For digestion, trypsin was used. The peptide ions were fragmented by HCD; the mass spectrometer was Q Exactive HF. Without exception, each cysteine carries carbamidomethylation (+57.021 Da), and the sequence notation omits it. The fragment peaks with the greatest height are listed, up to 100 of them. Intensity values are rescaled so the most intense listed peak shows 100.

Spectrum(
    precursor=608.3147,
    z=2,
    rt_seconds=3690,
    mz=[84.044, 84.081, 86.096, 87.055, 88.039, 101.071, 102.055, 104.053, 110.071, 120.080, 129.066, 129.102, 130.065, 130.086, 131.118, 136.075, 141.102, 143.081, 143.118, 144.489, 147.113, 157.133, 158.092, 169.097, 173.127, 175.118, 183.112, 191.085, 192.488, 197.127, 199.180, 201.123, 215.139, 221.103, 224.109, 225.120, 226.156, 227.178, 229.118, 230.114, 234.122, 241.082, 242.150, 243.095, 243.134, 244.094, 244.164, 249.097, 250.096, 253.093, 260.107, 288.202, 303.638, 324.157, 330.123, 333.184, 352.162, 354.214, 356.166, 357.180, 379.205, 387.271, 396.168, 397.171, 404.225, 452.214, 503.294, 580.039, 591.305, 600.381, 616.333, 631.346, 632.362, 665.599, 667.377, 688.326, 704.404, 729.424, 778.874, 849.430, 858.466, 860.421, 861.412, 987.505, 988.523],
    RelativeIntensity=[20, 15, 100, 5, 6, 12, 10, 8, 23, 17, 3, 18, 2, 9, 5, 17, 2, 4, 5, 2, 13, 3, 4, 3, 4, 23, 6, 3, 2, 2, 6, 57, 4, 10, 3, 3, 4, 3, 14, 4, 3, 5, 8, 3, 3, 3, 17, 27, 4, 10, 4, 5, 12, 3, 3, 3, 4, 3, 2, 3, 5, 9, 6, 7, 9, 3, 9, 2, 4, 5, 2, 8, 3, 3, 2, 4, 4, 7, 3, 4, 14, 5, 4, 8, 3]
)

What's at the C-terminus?
Arginine [R].

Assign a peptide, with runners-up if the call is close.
{"DLEEENVVLR": "99%"}

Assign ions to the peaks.
86.096 (imm(L/I)), 201.123 (a2), 175.118 (y1), 84.044 (imm(E-H2O)), 858.466 (y7), 229.118 (b2), 102.055 (imm(E)), 387.271 (y3), 987.505 (y8), 729.424 (y6), 88.039 (a1), 87.055 (imm(N)), 288.202 (y2), 600.381 (y5), 158.092 (y1-NH3)

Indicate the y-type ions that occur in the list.
y1, y2, y3, y5, y6, y7 and y8.

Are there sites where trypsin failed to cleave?
It has none.

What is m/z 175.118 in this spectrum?
You are looking at y1 at m/z 175.118, which corresponds to the last residue (R), charge 1+.

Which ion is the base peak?
It is imm(L/I) at m/z 86.096: the immonium ion of leucine or isoleucine.